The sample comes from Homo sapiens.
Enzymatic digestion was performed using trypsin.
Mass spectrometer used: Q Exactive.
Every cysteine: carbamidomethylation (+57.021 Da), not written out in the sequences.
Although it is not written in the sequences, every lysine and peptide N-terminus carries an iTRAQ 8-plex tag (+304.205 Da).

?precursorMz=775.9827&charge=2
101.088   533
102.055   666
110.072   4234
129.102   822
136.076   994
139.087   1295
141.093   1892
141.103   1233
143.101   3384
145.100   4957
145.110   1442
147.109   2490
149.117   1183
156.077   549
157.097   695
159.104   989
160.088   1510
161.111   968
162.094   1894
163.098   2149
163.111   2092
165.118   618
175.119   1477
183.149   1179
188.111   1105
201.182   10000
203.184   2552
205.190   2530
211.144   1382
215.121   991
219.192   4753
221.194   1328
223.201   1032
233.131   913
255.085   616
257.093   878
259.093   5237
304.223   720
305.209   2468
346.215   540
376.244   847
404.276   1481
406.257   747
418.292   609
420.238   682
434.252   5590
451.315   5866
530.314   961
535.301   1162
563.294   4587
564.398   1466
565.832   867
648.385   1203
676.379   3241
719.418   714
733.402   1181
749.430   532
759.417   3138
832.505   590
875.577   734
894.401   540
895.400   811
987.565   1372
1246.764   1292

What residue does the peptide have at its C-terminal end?
Lysine [K].

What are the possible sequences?
EQ(deam)LTPLIK, probability 0.99

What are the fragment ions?
m/z 102.055: E immonium
m/z 305.209: whole tag
m/z 406.257: a1
m/z 434.252: b1
m/z 451.315: y1
m/z 535.301: a2
m/z 563.294: b2
m/z 564.398: y2
m/z 648.385: a3
m/z 676.379: b3
m/z 759.417: b4-H2O
m/z 875.577: y5
m/z 987.565: b6

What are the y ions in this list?
y1, y2 and y5.